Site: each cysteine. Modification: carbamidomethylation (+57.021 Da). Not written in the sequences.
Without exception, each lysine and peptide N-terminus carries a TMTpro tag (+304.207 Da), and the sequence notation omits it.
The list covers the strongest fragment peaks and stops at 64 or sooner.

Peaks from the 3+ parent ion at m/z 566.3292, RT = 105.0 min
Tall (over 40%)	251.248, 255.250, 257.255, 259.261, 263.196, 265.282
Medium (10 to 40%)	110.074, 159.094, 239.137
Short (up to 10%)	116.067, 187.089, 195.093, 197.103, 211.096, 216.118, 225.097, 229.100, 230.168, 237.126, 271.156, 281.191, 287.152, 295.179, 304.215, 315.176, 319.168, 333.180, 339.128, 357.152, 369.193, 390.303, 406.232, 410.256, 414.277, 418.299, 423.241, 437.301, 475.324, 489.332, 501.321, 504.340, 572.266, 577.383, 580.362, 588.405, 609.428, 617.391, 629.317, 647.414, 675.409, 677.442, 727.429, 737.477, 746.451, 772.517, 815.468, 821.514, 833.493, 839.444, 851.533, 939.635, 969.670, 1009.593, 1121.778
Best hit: LAWASHFEK
Assignment confidence: 90%
Other candidates: nothing close
Modifications: only the fixed ones | Elemental formula: C68[13C]14H123N15[15N]4O19 | Error: +3.8 ppm | Share of listed intensity explained: 13% | Cleavages seen: 7 of 8 | Precursor neutral mass: 1695.966 Da
Ions assigned: 110.074 imm. H | 159.094 imm. W | 390.303 a1 | 418.299 b1 | 489.332 b2 | 580.362 y2 | 647.414 a3 | 675.409 b3 | 727.429 y3 | 746.451 b4 | 815.468 b5-H2O | 833.493 b5

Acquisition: The biological source of the sample is Cricetulus griseus. Sample details: run type: fraction series; strain: CHO-K1 GS; material: cells; extract: tryptic peptides, high pH reversed-phase fraction; fraction: fraction 4. The protease here was trypsin. The peptides were measured on timsTOF Pro.